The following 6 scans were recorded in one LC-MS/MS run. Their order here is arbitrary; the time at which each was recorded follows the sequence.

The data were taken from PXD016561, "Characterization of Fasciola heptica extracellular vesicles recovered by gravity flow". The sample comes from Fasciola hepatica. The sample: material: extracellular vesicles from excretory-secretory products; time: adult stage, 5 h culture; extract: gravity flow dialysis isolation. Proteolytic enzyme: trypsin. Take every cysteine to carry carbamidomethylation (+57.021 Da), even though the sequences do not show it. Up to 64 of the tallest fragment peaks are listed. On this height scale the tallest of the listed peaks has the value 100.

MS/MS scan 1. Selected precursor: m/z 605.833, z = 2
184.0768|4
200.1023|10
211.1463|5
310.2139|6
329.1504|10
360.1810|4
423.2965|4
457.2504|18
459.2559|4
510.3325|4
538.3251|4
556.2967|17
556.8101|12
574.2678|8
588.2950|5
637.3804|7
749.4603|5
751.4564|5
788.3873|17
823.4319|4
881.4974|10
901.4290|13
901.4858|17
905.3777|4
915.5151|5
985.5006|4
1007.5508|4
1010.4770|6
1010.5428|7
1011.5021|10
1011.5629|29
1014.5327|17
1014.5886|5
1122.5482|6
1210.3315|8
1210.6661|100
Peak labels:
| m/z | ion |
|---|---|
| 1210.6661 | parent |
| 1014.5327 | y10 |
| 788.3873 | y8 |
| 556.2967 | y11(2+) |
| 637.3804 | b6 |
| 310.2139 | b3 |
| 538.3251 | b5 |
| 423.2965 | b4 |
| 510.3325 | a5 |
| 1007.5508 | b10 |
Interpretation: VPLLDVTGPDGK
Match probability: 90%
Other possibilities: none
RT (min): 78.6

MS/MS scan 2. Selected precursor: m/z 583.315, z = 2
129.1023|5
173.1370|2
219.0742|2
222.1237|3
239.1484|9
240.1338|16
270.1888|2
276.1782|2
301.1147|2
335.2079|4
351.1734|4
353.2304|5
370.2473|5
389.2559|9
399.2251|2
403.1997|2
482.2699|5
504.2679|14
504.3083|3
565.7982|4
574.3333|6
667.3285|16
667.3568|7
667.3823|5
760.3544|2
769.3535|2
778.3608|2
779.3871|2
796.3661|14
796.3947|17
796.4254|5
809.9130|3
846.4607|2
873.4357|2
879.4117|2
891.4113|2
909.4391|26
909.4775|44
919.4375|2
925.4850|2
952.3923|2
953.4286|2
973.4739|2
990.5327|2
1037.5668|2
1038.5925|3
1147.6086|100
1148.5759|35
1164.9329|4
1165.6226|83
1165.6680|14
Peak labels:
| m/z | ion |
|---|---|
| 1165.6226 | parent |
| 909.4775 | y7 |
| 796.3947 | y6 |
| 667.3285 | y5 |
| 240.1338 | b2-17 |
| 504.2679 | y4 |
| 239.1484 | b2-18 |
| 389.2559 | y3 |
| 482.2699 | b4-17 |
| 370.2473 | b3 |
| 760.3544 | b6-17 |
| 778.3608 | y6-18 |
| 1037.5668 | y8 |
| 873.4357 | b7-17 |
Interpretation: QKLEYDITR
Match probability: 99%
Other possibilities: none
RT (min): 41.6

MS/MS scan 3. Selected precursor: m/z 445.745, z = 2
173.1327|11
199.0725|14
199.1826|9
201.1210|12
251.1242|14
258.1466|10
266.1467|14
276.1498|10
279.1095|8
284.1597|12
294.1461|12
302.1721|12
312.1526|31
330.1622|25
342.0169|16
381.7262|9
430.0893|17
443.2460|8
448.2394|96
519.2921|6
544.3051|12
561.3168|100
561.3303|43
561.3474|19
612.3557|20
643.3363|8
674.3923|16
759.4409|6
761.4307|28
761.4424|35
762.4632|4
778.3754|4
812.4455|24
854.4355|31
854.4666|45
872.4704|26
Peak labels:
| m/z | ion |
|---|---|
| 448.2394 | y4 |
| 561.3303 | y5 |
| 761.4424 | y7 |
| 312.1526 | b3-18 |
| 330.1622 | b3 |
| 199.0725 | b2-18 |
| 544.3051 | b5 |
| 302.1721 | a3 |
| 258.1466 | y2-18 |
| 443.2460 | b4 |
Interpretation: (+42.01)-SSLITAEK
Match probability: 95%
Other possibilities: none
RT (min): 59.1

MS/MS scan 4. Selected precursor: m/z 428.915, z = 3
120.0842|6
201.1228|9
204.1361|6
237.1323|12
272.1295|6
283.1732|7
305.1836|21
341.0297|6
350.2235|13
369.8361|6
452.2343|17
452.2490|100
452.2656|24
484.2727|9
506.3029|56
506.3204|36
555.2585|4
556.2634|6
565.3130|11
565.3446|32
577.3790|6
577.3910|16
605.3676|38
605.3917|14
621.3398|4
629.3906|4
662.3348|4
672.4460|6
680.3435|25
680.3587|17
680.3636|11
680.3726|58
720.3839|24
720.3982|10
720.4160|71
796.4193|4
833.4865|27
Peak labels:
| m/z | ion |
|---|---|
| 452.2490 | y4 |
| 506.3029 | b5 |
| 605.3676 | b6 |
| 565.3446 | y5 |
| 833.4865 | b8 |
| 305.1836 | y3 |
| 350.2235 | b3 |
| 237.1323 | b2 |
| 680.3636 | y6 |
| 720.3982 | b7 |
| 283.1732 | y5(2+) |
| 204.1361 | y2 |
| 577.3790 | a6 |
Interpretation: VHLVGVDIFTGK
Match probability: 99%
Other possibilities: none
RT (min): 96.0

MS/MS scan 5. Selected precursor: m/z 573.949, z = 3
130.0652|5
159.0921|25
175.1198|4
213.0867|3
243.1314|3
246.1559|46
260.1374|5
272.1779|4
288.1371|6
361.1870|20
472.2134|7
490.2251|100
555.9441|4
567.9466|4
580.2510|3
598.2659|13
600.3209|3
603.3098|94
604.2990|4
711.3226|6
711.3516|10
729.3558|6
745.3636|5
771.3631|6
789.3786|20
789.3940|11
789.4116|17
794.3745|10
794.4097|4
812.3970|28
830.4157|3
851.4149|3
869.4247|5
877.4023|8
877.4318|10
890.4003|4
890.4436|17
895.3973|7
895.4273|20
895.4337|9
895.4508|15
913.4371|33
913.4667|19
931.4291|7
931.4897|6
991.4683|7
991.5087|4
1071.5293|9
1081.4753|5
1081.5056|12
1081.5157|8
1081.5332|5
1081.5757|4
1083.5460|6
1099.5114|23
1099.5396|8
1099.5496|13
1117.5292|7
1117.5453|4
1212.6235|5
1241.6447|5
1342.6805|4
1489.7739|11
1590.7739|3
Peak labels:
| m/z | ion |
|---|---|
| 490.2251 | y4 |
| 603.3098 | y5 |
| 246.1559 | y2 |
| 913.4371 | b8-18 |
| 812.3970 | b7-18 |
| 159.0921 | Imm-W |
| 1099.5114 | b9-18 |
| 361.1870 | y3 |
| 890.4436 | y7 |
| 598.2659 | b5-18 |
| 789.3940 | y6 |
| 711.3516 | b6-18 |
| 1117.5292 | b9 |
| 991.4683 | y8 |
| 472.2134 | y4-18 |
| 729.3558 | b6 |
| 771.3631 | y6-18 |
| 1241.6447 | y10 |
| 745.3636 | y12(2+) |
| 1212.6235 | b10-18 |
| 175.1198 | y1 |
| 567.9466 | parent-18(3+) |
| 1342.6805 | y11 |
| 830.4157 | b7 |
| 1590.7739 | y13 |
| 213.0867 | b2-18 |
Interpretation: ETFTHLTTWLEDAR
Match probability: 99%
Other possibilities: none
RT (min): 111.4

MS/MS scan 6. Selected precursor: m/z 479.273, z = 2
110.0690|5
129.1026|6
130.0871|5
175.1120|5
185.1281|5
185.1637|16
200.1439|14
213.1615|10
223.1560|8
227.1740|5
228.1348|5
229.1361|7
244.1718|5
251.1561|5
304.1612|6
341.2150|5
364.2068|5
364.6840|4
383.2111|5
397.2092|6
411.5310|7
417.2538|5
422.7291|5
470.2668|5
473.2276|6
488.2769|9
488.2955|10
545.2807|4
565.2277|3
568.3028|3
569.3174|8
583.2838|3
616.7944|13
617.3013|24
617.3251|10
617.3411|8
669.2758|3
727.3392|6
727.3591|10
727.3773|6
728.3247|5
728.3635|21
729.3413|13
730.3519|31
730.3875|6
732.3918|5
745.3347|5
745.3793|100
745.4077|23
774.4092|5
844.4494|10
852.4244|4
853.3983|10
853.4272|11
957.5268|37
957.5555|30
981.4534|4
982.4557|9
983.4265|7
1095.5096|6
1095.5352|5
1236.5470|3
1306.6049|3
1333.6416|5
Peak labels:
| m/z | ion |
|---|---|
| 745.3793 | y6 |
| 728.3635 | y6-17 |
| 185.1637 | a2 |
| 617.3251 | y5 |
| 213.1615 | b2 |
| 844.4494 | y7 |
| 488.2769 | y4 |
| 304.1612 | y2 |
| 727.3773 | y6-18 |
| 417.2538 | y3 |
| 422.7291 | y7(2+) |
| 341.2150 | b3 |
| 470.2668 | b4 |
| 364.6840 | y6-17(2+) |
Interpretation: LVQEALER
Match probability: 99%
Other possibilities: none
RT (min): 39.7